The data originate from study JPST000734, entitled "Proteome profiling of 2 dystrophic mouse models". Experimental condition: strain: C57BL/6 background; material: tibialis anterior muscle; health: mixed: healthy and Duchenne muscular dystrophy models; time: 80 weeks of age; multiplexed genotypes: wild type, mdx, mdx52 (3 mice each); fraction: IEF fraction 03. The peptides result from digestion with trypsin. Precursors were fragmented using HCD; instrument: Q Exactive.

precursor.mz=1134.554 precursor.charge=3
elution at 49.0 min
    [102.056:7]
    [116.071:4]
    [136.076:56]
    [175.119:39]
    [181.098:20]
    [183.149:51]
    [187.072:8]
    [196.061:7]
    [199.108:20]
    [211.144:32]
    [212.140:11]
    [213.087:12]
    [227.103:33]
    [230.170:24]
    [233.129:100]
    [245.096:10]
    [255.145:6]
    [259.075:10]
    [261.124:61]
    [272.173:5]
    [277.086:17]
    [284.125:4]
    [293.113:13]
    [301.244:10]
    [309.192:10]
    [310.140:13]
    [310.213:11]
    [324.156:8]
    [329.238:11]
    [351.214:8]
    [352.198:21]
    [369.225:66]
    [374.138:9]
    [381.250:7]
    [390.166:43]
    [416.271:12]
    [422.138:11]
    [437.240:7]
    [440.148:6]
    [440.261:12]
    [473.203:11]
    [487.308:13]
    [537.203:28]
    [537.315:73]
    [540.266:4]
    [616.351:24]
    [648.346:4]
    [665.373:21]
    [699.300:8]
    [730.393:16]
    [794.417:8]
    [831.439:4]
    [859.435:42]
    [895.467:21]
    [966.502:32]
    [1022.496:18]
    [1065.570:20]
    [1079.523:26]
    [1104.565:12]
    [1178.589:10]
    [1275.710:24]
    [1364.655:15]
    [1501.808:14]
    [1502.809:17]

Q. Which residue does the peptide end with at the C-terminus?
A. It is arginine (R).

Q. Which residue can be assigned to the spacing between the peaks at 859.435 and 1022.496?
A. With a residue mass of 163.063, tyrosine (Y) matches the gap of 163.061.

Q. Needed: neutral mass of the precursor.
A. Mass (neutral) 3400.640 Da, computed as (m/z − 1.00728) × 3.

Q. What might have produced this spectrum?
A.
* (+229.16)-VSAENEYGVGEPYEM(+15.99)PEPIVATEQPAPPR: 99%

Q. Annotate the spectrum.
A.
| m/z | ion |
|---|---|
| 102.056 | imm(E) |
| 136.076 | imm(Y) |
| 175.119 | y1 |
| 183.149 | internal-PI-CO |
| 187.072 | internal-GE |
| 199.108 | internal-EP-CO |
| 211.144 | internal-PI |
| 227.103 | internal-EP |
| 230.170 | intact tag |
| 233.129 | internal-PY-CO |
| 245.096 | internal-M(+15.99)P |
| 255.145 | y2-NH3 |
| 259.075 | internal-EM(+15.99)-H2O |
| 261.124 | internal-PY |
| 272.173 | y2 |
| 277.086 | internal-EM(+15.99) |
| 284.125 | internal-GEP |
| 293.113 | internal-EY |
| 301.244 | a1 |
| 310.213 | internal-PIV |
| 324.156 | internal-PEP |
| 329.238 | b1 |
| 351.214 | y3-H2O |
| 352.198 | y3-NH3 |
| 369.225 | y3 |
| 374.138 | internal-EM(+15.99)P |
| 381.250 | internal-PIVA |
| 390.166 | internal-EPY |
| 416.271 | b2 |
| 422.138 | internal-YEM(+15.99)-H2O |
| 437.240 | internal-PEPI |
| 440.148 | internal-YEM(+15.99) |
| 440.261 | y4 |
| 487.308 | b3 |
| 537.203 | internal-PYEM(+15.99) |
| 537.315 | y5 |
| 616.351 | b4 |
| 648.346 | y6-NH3 |
| 665.373 | y6 |
| 730.393 | b5 |
| 794.417 | y7 |
| 831.439 | a6 |
| 859.435 | b6 |
| 895.467 | y8 |
| 966.502 | y9 |
| 1022.496 | b7 |
| 1065.570 | y10 |
| 1079.523 | b8 |
| 1178.589 | b9 |
| 1275.710 | y12 |
| 1364.655 | b11 |
| 1501.808 | y14 |
| 1502.809 | y14 13C |

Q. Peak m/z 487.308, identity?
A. The annotation at m/z 487.308 is b3, which stands for the first 3 residues (VSA), charge 1+.

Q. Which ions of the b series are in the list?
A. b1, b2, b3, b4, b5, b6, b7, b8, b9 and b11.

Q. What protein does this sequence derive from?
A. Titin (Ttn, A2ASS6), residues 30311 to 30339.